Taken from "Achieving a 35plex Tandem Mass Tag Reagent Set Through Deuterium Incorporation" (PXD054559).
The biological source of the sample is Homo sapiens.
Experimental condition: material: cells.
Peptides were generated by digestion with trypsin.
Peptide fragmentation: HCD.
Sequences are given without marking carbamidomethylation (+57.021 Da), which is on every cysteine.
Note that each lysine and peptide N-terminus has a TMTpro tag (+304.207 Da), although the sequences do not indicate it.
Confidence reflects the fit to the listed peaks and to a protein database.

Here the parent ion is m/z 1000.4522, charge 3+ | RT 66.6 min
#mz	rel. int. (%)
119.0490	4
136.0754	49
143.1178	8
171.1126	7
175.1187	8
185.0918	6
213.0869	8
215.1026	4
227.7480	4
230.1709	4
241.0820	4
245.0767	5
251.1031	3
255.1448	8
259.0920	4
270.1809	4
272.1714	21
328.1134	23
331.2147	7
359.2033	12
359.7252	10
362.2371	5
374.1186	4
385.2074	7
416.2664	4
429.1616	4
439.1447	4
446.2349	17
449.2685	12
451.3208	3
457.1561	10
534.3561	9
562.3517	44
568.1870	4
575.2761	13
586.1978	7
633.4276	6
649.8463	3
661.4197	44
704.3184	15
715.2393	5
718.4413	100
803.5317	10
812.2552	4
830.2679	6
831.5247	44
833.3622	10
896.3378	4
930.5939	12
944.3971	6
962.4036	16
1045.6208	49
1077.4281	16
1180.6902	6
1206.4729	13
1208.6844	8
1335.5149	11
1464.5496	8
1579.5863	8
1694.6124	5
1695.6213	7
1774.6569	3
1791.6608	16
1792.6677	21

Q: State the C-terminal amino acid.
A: Arginine [R].

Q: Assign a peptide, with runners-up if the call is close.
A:
1) GSLVGLVDYPDDEEEDEEEESSPR	secure, 99%

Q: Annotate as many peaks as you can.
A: y1 +R at 175.1187, y2 +P at 272.1714, y3 +S at 359.2033, y4 +S at 446.2349, y5 +E at 575.2761, y6 +E at 704.3184, y7 +E at 833.3622, y8 +E at 962.4036, y9 +D at 1077.4281, y10 +E at 1206.4729, y11 +E at 1335.5149, y12 +E at 1464.5496, y13 +D at 1579.5863, y14 +D at 1694.6124, y15 +P at 1791.6608, y15(2+) at 896.3378, b1 +G at 362.2371, b2 +S at 449.2685, b3 +L at 562.3517, b4 +V at 661.4197, b5 +G at 718.4413, b6 +L at 831.5247, b7 +V at 930.5939, b8 +D at 1045.6208, b9 +Y at 1208.6844, y2-NH3 at 255.1448, y8-H2O at 944.3971, a3 at 534.3561, a4 at 633.4276, a6 at 803.5317, a9 at 1180.6902, internal-GL-CO at 143.1178, internal-GL at 171.1126, internal-SP at 185.0918, internal-PD at 213.0869, internal-VD at 215.1026, internal-EE-H2O at 241.0820, internal-DE at 245.0767, internal-EE at 259.0920, internal-LVG at 270.1809, internal-PDD at 328.1134, internal-DEE at 374.1186, internal-GLVD at 385.2074, internal-PDDE at 457.1561, internal-PDDEE at 586.1978, internal-PDDEEE at 715.2393, immonium Y at 136.0754, y14 iso1 at 1695.6213, y15 iso1 at 1792.6677